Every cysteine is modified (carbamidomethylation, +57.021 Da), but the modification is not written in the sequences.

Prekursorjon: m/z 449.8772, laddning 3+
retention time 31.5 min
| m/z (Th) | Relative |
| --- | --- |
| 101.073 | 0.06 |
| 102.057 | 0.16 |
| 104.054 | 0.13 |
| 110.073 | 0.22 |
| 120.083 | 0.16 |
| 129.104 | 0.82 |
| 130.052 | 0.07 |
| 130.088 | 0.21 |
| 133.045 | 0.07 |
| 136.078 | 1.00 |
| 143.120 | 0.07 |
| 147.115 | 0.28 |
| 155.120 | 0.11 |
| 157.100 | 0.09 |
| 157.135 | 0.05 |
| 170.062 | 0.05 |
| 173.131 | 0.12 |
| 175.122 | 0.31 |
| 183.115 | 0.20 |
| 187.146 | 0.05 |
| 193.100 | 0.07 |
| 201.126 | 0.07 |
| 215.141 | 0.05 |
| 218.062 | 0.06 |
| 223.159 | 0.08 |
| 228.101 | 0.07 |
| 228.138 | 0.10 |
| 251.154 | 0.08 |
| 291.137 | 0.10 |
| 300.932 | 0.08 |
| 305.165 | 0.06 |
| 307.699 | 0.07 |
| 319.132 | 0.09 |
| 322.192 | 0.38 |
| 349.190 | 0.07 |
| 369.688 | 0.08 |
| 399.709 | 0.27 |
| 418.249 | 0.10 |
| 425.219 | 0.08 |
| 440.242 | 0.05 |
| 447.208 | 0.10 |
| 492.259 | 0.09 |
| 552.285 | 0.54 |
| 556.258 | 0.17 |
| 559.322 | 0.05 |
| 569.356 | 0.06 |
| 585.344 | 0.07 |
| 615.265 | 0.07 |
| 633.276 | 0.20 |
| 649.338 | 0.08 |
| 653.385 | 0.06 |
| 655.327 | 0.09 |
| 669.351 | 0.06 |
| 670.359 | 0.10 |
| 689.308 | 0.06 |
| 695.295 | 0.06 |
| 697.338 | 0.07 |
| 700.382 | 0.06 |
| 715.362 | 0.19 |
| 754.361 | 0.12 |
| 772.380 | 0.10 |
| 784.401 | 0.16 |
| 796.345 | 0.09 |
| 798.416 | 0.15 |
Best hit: KTGCEGYTEFR
Chance of being right: 99%
PTMs: only the fixed ones
Precursor mass error: +12.8 ppm
Bond coverage: 6 of 10
Protein's organism: Brochothrix thermosphacta
Stretches of unproven order: K1-C4, T8-E9
What each peak is: 102.057 [imm E]; 120.083 [imm F]; 133.045 [imm C(cam)]; 136.078 [imm Y]; 175.122 [y1]; 305.165 [y2-NH3]; 322.192 [y2]; 447.208 [b4]; 552.285 [y4]; 615.265 [b6-H2O]; 633.276 [b6]; 697.338 [y5-H2O]; 754.361 [y6-H2O]; 772.380 [y6]; 796.345 [b7]

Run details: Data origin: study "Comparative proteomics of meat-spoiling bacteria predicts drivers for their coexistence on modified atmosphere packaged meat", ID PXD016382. Experimental condition: material: bacterial cells; medium: meat simulation medium; time: exponential growth phase. Peptides were produced with trypsin as the protease. Spectra from Q Exactive HF-X, fragmentation method HCD.